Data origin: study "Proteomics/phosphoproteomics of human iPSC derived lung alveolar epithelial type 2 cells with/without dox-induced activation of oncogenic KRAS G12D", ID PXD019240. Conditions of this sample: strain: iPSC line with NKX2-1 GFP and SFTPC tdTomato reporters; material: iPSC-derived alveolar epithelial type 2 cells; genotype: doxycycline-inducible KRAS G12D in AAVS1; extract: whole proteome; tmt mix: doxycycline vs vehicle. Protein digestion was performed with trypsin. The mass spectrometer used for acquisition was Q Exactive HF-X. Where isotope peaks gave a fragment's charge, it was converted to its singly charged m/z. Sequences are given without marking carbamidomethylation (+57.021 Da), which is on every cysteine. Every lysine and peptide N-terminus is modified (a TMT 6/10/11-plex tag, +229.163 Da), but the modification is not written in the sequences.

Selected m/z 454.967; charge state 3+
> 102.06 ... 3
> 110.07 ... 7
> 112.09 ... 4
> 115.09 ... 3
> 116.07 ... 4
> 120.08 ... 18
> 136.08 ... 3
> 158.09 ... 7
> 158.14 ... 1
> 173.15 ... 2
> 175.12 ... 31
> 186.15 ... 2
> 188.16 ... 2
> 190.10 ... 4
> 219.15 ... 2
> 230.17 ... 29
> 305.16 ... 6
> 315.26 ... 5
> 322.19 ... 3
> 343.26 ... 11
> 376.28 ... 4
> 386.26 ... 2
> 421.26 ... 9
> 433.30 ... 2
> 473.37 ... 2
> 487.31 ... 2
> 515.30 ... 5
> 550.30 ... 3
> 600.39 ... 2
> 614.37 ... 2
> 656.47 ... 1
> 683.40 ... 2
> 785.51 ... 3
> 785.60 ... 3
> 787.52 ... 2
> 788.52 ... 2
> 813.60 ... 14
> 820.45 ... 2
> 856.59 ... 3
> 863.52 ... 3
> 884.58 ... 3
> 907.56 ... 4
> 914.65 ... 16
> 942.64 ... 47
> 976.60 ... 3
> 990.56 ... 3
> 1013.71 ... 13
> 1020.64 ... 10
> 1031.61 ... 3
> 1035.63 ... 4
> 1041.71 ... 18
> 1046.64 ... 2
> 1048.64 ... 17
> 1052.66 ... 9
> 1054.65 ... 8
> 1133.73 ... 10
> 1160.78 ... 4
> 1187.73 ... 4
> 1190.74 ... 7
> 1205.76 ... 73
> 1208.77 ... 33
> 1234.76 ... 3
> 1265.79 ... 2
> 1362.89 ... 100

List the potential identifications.
1. LLKEVFR, probability 99%

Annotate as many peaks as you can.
{"102.06": "E immonium", "112.09": "R-NH3 immonium", "120.08": "F immonium", "158.09": "y1-NH3", "175.12": "y1", "230.17": "cleaved tag", "305.16": "y2-NH3", "315.26": "a1", "322.19": "y2", "343.26": "b1", "421.26": "y3", "550.30": "y4", "600.39": "int. LKE", "785.60": "a3", "813.60": "b3", "907.56": "y5", "914.65": "a4", "942.64": "b4", "1013.71": "a5", "1020.64": "y6", "1041.71": "b5", "1362.89": "parent"}

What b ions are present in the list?
b1, b3, b4 and b5.